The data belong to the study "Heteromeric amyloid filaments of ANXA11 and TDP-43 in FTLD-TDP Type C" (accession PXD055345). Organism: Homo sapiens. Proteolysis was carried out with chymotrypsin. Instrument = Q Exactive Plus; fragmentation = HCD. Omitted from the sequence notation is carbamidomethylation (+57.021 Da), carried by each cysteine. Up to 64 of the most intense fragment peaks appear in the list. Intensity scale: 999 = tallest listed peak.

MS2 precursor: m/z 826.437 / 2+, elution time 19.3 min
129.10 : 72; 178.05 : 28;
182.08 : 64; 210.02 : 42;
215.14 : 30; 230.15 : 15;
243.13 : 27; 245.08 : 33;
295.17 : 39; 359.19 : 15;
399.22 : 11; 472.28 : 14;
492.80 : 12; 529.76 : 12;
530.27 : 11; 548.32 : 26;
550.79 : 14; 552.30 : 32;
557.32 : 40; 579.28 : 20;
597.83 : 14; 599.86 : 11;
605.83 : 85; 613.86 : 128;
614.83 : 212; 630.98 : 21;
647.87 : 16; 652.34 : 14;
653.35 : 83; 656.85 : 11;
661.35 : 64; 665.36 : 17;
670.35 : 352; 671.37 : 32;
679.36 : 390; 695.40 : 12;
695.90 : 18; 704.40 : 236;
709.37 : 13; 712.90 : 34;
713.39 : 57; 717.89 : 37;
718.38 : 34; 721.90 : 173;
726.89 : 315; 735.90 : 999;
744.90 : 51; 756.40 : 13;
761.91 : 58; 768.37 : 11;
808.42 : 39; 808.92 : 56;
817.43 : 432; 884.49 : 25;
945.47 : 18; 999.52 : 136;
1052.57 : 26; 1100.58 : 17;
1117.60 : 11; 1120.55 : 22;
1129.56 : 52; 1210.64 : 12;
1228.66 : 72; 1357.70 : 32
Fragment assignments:
y1 +Y	182.08
y2 +I	295.17
y4 +KE	552.30
y5 +T	653.35
y6 +D	768.37
y8 +RK	1052.57
y11^2 +LNK	704.40
y12^2 +D	761.91
b2 +ED	245.08
b6	756.40
b7 +K	884.49
b8 +D	999.52
b9 +T	1100.58
b9^2	550.79
b10 +K	1228.66
b10^2	614.83
b11 +E	1357.70
b11^2	679.36
b12^2 +I	735.90
y11-H2O^2	695.40
b10-H2O^2	605.83
b11-H2O^2	670.35
b12-H2O^2	726.89
parent-H2O^2	817.43
internal EI-CO	215.14
internal TK	230.15
internal EI	243.13
internal TKE	359.19
internal TKEI	472.28
y11-H2O^2 13C	695.90
Call: EDLNKRKDTKEIY (firm)
Mods: none; Monoisotopic mass: 1650.8577 Da; Matched intensity: 76%; Cleavages seen: 10 of 12; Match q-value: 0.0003; Residues whose order the peaks leave open: L3-K5